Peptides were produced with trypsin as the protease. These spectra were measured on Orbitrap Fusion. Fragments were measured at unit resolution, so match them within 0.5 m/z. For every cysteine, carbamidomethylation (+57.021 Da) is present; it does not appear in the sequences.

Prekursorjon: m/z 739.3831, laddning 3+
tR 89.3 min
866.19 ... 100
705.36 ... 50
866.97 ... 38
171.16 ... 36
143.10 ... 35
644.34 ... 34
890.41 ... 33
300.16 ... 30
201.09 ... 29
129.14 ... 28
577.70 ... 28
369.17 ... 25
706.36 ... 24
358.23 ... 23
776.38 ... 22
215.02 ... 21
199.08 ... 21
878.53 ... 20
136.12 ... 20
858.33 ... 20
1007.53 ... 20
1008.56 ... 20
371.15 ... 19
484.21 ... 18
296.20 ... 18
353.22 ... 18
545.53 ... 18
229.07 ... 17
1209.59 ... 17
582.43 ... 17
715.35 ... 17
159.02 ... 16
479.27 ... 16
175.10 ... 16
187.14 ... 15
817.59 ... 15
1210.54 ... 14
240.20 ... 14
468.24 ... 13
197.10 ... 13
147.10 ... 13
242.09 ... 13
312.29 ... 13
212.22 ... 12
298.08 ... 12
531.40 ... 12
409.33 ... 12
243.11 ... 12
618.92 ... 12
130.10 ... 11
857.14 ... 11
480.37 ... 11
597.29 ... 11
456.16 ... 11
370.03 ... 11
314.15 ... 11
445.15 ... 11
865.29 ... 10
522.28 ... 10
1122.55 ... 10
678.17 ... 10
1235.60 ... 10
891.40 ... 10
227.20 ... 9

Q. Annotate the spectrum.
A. 175.10 is y1, 445.15 is y4, 582.43 is y5, 858.33 is y7, 1122.55 is y9, 1209.59 is y10, 817.59 is y14++, 545.53 is y14+++, 866.19 is y15++, 171.16 is b2, 300.16 is b3, 1007.53 is b10, 215.02 is y2-NH3, 369.17 is b4-H2O, 468.24 is b5-H2O, 143.10 is a2, 136.12 is imm. Y, 1210.54 is y10 iso1

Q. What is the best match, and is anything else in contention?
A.
* AVESVPPTLLSTYFEHVNGR (99%)

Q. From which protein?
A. protein-glutamate O-methyltransferase (MSMEI_5400, I7GED7), residues 197 to 216 (shared; other genes: 1).

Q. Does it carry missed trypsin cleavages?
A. Count: 0.

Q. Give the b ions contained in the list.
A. b2, b3 and b10.